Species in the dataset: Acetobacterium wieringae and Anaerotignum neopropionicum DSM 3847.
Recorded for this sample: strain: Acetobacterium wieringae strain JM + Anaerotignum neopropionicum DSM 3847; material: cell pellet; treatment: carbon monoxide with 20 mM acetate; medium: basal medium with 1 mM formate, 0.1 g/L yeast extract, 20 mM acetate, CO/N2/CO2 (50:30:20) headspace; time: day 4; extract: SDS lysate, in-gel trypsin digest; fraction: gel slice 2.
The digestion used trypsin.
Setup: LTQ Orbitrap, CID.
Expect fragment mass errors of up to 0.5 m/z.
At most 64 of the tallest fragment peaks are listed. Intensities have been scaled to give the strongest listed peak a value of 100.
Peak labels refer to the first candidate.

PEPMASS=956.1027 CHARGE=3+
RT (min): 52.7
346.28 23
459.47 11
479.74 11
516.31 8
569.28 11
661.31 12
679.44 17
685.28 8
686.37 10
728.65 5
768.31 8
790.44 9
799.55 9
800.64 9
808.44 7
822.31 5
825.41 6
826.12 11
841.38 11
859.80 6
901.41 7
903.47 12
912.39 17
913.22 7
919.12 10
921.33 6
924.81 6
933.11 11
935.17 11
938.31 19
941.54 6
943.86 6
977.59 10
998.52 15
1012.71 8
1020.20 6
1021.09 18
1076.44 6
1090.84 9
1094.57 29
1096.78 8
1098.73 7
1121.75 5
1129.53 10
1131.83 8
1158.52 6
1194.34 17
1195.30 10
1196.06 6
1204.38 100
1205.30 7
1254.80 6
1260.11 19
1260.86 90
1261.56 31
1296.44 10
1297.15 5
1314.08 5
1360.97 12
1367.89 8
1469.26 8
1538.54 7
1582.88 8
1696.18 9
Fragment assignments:
346.28: y3
459.47: y4
686.37: y6
799.55: y7
912.39: y8
935.17: y15++
1021.09: y17++
1094.57: y18++
1194.34: y20++
679.44: b6
998.52: b9
1158.52: b10
1090.84: b18++
1204.38: b20++
1260.86: b21++
1296.44: b22++
1360.97: b23++
661.31: b6-H2O
808.44: b7-H2O
913.22: y8 13C
Best candidate: SVYESIFGDC(cam)DC(cam)NDYELLNILAQK (high)
Mods: carbamidomethylation on C10 and carbamidomethylation on C12
Molecular formula: C124H188N30O44S2
Precursor error: +0.9 ppm
Matched intensity: 52%
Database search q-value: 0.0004
From protein: Threonine synthase (thrC, A0A5D0WTP8)
Observed mass: 2865.286 Da
Order not shown by the fragments: S1-E4, S5-I6, G8-D9, D11-E16, N19-I20